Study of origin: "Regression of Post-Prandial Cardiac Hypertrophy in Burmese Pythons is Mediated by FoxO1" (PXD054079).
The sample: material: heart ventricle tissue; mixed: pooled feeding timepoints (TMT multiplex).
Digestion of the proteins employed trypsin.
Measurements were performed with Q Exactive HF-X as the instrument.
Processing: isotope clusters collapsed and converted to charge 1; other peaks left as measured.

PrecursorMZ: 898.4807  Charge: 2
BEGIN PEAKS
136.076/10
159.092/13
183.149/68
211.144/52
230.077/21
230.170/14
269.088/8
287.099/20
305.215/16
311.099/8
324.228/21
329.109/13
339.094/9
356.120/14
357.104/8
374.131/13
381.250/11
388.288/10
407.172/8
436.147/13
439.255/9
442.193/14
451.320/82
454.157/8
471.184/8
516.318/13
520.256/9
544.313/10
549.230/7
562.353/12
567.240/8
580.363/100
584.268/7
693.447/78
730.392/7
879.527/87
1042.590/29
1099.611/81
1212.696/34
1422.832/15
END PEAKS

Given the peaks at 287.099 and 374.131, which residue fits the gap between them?
Observed difference: 87.032. Matching residue: serine (S). Residue mass: 87.032.

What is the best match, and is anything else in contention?
DNGSPILGYWIEK(tmtpro)
Match confidence: almost certain, 99%

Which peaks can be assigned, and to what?
imm. Y at 136.08, imm. W at 159.09, internal PI-CO at 183.15, internal PI at 211.14, b2 at 230.08, b3-H2O at 269.09, b3 at 287.10, whole tag at 305.22, internal PIL at 324.23, b4-H2O at 356.12, b4-NH3 at 357.10, b4 at 374.13, internal PILG at 381.25, internal GYW at 407.17, y1 at 451.32, b5-NH3 at 454.16, b5 at 471.18, internal LGYW at 520.26, internal PILGY at 544.31, y2-H2O at 562.35, b6-NH3 at 567.24, y2 at 580.36, b6 at 584.27, y3 at 693.45, internal PILGYW at 730.39, y4 at 879.53, y5 at 1042.59, y6 at 1099.61, y7 at 1212.70, y9 at 1422.83

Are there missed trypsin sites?
No site was missed.